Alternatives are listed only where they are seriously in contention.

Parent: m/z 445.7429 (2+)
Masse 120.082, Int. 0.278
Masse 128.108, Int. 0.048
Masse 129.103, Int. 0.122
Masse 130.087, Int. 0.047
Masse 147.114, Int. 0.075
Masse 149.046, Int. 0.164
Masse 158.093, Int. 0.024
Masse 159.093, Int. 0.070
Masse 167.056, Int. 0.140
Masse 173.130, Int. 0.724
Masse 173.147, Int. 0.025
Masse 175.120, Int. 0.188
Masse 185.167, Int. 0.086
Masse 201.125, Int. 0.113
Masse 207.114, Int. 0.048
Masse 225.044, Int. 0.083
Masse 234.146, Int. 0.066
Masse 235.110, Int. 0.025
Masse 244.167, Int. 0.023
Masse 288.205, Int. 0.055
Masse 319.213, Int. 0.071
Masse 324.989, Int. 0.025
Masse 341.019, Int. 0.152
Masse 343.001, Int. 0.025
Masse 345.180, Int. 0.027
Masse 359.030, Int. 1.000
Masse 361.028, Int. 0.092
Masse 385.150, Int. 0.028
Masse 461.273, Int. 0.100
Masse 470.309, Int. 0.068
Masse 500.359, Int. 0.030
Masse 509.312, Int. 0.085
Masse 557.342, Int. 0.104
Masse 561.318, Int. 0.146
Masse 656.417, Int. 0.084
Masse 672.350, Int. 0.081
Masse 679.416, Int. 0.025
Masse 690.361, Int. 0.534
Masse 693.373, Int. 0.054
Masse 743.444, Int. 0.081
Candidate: TVESWLR
Reliability: 90%
Other contenders: TVEIWSR (confidence 5%)
PTMs: none; Theoretical neutral mass: 889.4658 Da; Error: +6.1 ppm; Share of listed intensity explained: 37%; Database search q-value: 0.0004; Observed mass: 889.471 Da
Annotated peaks (top candidate): 158.093 y1-NH3 | 159.093 imm. W | 173.130 a2 | 175.120 y1 | 201.125 b2 | 288.205 y2 | 561.318 y4 | 672.350 y5-H2O | 690.361 y5

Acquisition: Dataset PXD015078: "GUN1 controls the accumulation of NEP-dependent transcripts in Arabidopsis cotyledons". This one is from Arabidopsis thaliana. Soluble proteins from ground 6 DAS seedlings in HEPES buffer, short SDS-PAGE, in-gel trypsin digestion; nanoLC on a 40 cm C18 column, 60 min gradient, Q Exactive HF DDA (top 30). Conditions of this sample: strain: Col-0; genotype: wild type; material: seedlings (cotyledons); treatment: lincomycin; time: 6 days after sowing; extract: soluble protein fraction. Digestion of the proteins employed trypsin.